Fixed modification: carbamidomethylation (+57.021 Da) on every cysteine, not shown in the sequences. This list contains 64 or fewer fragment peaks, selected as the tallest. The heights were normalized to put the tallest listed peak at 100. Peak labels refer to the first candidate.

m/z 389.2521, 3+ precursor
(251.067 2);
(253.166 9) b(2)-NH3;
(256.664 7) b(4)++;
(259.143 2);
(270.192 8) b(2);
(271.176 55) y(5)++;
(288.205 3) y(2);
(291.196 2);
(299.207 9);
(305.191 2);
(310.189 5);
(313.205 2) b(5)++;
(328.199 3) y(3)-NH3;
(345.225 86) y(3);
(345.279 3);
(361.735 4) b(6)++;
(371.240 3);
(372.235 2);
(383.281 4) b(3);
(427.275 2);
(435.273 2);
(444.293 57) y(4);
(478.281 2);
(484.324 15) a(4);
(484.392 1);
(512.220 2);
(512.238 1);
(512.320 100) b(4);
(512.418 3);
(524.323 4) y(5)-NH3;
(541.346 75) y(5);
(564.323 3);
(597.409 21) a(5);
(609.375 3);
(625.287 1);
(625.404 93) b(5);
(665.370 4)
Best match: LRIELPVGLR 99%
Mods: none
Monoisotopic mass: 1164.7343 Da
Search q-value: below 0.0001
Source protein: Aminopeptidase N (MXAN_5137, Q1D232)
Position in protein: 84-93
Taxon: Myxococcus xanthus
Neutral mass: 1164.734 Da
Residues the ladder does not order: L1-R2, L9-R10

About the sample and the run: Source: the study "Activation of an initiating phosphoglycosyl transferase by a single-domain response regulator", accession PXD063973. Sampled organism(s): Myxococcus xanthus DK 1622. Sample details: strain: DK1622 background; material: cells. The digest was prepared with trypsin. Instrument and fragmentation method: Orbitrap Exploris 480, HCD.